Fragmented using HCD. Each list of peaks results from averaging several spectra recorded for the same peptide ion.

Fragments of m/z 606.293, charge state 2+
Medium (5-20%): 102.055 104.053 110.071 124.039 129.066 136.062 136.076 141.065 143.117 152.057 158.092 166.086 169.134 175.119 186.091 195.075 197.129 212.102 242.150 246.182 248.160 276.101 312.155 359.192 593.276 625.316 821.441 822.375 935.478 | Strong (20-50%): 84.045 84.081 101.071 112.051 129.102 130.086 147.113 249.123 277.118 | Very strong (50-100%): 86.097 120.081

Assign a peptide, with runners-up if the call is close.
FELTQSEETK
Probability: 99%

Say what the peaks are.
84.045 [Imm-E-H2O], 84.081 [Imm-K-NH3], 86.097 [Imm-L/I], 101.071 [Imm-Q], 102.055 [Imm-E], 120.081 [Imm-F], 129.102 [y1-H2O], 130.086 [y1-NH3], 147.113 [y1], 248.160 [y2], 249.123 [a2], 277.118 [b2], 359.192 [y3-H2O], 593.276 [y5], 822.375 [y7], 935.478 [y8]

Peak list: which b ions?
b2.

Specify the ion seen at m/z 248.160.
The annotation at m/z 248.160 is y2, which stands for the last 2 residues (TK), charge 1+.